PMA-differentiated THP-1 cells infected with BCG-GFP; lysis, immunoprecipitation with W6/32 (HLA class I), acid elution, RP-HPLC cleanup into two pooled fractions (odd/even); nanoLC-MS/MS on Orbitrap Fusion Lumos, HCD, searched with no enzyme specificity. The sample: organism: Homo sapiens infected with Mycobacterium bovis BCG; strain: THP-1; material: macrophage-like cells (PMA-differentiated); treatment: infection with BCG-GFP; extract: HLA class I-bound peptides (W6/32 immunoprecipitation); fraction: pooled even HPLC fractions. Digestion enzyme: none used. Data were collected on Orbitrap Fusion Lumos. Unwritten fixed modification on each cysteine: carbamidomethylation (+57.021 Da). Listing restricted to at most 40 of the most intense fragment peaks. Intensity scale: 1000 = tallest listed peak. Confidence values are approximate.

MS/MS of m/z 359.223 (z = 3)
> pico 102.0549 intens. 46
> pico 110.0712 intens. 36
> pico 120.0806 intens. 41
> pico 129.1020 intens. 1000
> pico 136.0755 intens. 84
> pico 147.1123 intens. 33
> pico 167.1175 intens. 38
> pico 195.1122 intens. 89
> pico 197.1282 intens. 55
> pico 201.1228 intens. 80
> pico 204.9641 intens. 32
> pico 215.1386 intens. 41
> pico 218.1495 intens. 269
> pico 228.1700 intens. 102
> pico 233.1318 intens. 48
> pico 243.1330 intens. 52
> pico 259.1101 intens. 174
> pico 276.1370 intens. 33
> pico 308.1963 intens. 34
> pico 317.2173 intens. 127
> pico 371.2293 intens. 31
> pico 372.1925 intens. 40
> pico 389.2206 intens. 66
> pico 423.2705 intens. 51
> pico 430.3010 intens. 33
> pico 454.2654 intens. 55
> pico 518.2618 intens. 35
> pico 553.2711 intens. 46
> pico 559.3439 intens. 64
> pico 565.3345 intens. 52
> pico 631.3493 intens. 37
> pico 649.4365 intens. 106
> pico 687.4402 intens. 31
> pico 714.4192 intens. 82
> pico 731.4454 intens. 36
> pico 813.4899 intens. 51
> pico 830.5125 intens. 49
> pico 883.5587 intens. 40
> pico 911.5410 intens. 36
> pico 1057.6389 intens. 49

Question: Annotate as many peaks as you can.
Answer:
* 218.15 = y2 +KA
* 317.22 = y3 +V
* 430.30 = y4 +I
* 559.34 = y5 +E
* 687.44 = y6 +K
* 276.14 = b2 +KM[Oxidation]
* 389.22 = b3 +L
* 195.11 = b3²⁺
* 201.12 = y2-NH3
* 883.56 = y8-CH4SO
* 259.11 = b2-NH3
* 372.19 = b3-NH3
* 371.23 = int LKE
* 518.26 = int M[Oxidation]LKE
* 102.05 = E immonium

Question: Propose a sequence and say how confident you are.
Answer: {"KM[Oxidation]LKEIVKA": "99%"}